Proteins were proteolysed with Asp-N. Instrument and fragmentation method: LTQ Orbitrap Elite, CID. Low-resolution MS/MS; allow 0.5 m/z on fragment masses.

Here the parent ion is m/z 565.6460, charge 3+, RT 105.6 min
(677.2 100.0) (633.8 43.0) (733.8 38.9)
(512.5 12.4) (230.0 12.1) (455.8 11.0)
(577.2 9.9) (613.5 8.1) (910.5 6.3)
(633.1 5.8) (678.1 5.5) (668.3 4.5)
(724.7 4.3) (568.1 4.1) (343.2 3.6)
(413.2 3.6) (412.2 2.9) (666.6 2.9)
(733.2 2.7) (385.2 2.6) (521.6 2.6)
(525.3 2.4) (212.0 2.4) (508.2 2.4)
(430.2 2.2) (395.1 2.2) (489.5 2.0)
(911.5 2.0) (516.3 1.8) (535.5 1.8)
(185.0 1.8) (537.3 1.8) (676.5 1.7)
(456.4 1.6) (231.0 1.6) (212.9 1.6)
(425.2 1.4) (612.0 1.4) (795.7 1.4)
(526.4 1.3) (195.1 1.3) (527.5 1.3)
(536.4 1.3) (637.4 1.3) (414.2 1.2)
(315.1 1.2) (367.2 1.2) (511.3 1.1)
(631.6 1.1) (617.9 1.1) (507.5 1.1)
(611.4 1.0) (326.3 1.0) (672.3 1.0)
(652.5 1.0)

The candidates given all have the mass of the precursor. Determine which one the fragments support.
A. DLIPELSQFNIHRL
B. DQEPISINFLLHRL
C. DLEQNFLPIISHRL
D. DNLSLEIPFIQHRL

Answer: D
b and y ions matched in the spectrum: 8 for A, 5 for B, 4 for C and 14 for D.

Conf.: 99%
Fragment matches:
| m/z | ion |
|---|---|
| 910.5 | y7 |
| 455.8 | y7++ |
| 512.5 | y8++ +I |
| 577.2 | y9++ +E |
| 633.8 | y10++ +L |
| 677.2 | y11++ +S |
| 733.8 | y12++ +L |
| 230.0 | b2 +DN |
| 343.2 | b3 +L |
| 430.2 | b4 +S |
| 212.0 | b2-H2O |
| 412.2 | b4-H2O |
| 413.2 | b4-NH3 |
| 525.3 | b5-H2O |
| 414.2 | b4-NH3 isotope |
| 911.5 | y7 isotope |